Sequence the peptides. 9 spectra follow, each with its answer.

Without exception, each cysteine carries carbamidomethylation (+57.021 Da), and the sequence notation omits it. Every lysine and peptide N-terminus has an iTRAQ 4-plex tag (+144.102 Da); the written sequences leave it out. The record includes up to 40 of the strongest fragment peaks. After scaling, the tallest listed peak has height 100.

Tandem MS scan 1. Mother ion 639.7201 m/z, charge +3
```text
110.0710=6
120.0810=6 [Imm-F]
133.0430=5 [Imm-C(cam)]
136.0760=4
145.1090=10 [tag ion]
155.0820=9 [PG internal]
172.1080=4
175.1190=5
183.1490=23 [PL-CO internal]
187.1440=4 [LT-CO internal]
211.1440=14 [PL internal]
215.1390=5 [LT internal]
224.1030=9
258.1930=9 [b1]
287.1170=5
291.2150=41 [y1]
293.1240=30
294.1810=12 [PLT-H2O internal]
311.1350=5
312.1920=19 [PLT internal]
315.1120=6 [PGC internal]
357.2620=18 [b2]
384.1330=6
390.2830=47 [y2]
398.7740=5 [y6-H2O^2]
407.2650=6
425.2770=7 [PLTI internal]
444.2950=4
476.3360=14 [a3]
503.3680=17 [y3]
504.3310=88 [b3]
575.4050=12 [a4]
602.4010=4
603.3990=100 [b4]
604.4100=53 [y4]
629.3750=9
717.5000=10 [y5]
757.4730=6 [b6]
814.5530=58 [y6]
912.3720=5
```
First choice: IVFVPGCSVPLTIVK
Match confidence: 99%
Also possible: none
Precursor mass error: -1.5 ppm
Explained intensity: 85%
Neutral mass: 1916.138 Da
Order not fixed by the main ion series: P5-G6, C7-V9

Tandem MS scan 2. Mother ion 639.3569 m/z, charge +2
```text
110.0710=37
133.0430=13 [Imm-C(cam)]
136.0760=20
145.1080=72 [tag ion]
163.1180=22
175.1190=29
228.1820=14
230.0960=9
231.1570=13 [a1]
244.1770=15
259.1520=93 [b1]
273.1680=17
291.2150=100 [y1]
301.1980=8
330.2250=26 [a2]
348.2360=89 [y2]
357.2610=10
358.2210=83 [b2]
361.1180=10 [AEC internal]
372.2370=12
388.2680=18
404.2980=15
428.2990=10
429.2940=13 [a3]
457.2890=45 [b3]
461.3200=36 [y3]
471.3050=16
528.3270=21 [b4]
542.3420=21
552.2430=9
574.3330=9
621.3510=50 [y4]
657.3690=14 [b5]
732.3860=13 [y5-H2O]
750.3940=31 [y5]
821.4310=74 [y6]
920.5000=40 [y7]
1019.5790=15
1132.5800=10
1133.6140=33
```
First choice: NVVAECLGK
Match confidence: 99%
Also possible: none
Precursor mass error: -4.7 ppm
Explained intensity: 71%
Neutral mass: 1276.699 Da
Order not fixed by the main ion series: none

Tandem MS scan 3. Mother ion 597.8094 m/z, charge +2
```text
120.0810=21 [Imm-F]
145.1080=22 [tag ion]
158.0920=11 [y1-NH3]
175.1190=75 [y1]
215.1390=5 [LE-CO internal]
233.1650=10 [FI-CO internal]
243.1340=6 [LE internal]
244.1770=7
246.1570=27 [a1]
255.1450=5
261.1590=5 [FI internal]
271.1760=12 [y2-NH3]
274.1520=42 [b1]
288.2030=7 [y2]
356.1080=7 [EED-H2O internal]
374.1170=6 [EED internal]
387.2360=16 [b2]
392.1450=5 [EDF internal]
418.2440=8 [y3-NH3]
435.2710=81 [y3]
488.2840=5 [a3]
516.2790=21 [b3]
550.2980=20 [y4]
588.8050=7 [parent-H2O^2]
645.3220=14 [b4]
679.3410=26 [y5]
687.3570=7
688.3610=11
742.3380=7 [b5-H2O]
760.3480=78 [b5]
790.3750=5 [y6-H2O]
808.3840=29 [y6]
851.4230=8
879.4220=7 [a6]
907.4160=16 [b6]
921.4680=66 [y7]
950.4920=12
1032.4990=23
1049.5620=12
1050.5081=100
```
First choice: ELEEDFIR
Match confidence: 99%
Also possible: none
Precursor mass error: -0.6 ppm
Explained intensity: 78%
Neutral mass: 1193.604 Da
Order not fixed by the main ion series: none

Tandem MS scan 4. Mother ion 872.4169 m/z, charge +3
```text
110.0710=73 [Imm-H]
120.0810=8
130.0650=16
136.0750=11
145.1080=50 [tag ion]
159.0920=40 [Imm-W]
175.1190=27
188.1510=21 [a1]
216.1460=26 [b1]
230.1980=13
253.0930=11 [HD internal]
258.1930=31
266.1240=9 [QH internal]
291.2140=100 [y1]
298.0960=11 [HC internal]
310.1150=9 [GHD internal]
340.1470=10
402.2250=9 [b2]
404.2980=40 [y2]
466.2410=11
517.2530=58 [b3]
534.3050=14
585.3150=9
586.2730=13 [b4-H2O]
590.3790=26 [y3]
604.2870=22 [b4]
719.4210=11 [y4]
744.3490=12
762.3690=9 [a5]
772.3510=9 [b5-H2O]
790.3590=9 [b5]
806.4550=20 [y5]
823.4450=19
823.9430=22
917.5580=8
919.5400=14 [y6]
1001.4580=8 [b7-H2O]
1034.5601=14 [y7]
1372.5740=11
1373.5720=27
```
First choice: AWDSWTQHCAGHDLSEWLK
Match confidence: 99%
Also possible: none
Precursor mass error: +0.8 ppm
Explained intensity: 71%
Neutral mass: 2614.229 Da
Order not fixed by the main ion series: T6-H12

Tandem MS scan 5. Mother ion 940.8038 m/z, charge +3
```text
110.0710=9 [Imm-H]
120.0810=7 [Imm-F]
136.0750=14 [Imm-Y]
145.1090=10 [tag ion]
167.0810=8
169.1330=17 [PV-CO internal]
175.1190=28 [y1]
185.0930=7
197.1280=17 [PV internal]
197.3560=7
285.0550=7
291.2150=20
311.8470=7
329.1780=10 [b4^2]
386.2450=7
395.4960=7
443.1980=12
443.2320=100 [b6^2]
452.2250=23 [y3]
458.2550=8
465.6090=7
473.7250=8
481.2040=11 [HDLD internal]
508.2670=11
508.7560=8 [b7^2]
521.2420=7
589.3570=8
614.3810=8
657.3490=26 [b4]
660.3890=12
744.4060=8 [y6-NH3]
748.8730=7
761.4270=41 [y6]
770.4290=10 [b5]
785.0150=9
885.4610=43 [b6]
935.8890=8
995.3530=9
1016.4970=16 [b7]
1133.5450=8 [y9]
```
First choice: IFHDLDMLTTVQEENEPVIYNR
Match confidence: 90%
Also possible: none
Precursor mass error: -0.9 ppm
Explained intensity: 69%
Neutral mass: 2819.390 Da
Order not fixed by the main ion series: I1-D4, L8-E13, E14-E16, P17-I19, Y20-N21

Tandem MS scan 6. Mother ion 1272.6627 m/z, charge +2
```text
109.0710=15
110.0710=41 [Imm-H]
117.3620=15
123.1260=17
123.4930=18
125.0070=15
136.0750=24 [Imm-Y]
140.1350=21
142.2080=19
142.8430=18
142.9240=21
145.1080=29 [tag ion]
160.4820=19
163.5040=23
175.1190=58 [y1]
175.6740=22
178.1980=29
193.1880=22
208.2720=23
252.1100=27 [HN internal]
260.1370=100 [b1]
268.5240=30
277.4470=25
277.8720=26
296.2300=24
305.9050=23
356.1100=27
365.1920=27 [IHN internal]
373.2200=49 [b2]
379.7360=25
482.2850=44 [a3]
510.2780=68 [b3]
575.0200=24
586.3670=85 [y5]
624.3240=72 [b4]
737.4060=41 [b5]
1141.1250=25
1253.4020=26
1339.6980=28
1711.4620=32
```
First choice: DIHNIYGLYVHMATADGLIQR
Match confidence: 90%
Also possible: none
Precursor mass error: +1.3 ppm
Explained intensity: 52%
Neutral mass: 2543.311 Da
Order not fixed by the main ion series: Y6-D16, G17-Q20

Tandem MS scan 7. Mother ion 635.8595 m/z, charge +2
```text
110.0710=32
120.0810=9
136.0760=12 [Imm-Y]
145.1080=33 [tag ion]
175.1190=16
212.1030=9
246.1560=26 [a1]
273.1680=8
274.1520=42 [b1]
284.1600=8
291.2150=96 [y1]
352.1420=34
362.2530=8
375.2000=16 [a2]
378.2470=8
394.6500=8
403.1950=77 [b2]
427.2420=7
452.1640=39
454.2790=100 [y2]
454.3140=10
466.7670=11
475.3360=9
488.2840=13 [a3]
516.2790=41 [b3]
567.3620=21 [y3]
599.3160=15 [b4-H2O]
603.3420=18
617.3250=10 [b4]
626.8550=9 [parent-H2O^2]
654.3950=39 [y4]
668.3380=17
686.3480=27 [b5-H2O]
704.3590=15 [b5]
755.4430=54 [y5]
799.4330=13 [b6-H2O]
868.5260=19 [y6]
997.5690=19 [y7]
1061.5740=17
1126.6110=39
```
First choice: EEITSIYK
Match confidence: 99%
Also possible: none
Precursor mass error: -1.2 ppm
Explained intensity: 69%
Neutral mass: 1269.704 Da
Order not fixed by the main ion series: none

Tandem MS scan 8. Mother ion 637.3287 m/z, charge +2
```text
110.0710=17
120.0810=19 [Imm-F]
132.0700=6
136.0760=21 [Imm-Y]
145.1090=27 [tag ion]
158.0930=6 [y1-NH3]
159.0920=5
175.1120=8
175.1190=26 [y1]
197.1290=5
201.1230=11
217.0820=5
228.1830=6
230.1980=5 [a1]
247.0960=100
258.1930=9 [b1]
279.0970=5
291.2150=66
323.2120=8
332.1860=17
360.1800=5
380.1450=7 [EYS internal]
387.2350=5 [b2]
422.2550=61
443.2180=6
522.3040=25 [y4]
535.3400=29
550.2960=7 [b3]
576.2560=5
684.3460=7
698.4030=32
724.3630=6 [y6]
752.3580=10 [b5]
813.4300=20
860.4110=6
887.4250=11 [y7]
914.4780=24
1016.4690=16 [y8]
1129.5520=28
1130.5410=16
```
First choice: LEYSDFSIR
Match confidence: 99%
Also possible: none
Precursor mass error: -3.4 ppm
Explained intensity: 29%
Neutral mass: 1272.643 Da
Order not fixed by the main ion series: S4-D5, F6-I8

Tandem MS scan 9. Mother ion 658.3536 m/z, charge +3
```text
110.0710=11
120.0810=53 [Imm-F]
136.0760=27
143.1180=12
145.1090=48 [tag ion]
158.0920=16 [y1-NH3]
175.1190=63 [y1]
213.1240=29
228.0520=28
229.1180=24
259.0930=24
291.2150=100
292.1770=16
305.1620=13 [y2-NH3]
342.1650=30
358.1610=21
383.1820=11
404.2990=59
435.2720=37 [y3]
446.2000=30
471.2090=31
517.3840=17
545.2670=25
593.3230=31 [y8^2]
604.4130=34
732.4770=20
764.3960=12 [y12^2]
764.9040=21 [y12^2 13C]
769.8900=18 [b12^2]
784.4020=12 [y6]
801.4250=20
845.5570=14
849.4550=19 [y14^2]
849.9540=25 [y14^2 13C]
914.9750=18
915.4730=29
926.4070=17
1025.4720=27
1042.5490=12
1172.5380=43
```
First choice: MGIGGLDKEFSDIFR
Match confidence: 90%
Also possible: none
Precursor mass error: +2.9 ppm
Explained intensity: 34%
Neutral mass: 1972.039 Da
Order not fixed by the main ion series: G2-I3, G4-D7, K8-E9, F10-D12, I13-F14

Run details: Derived from Mus musculus. Experimental condition: material: sperm; itraq mix: Cmtm4 knockout and wild type. Digestion: trypsin. Spectrometer: Q Exactive.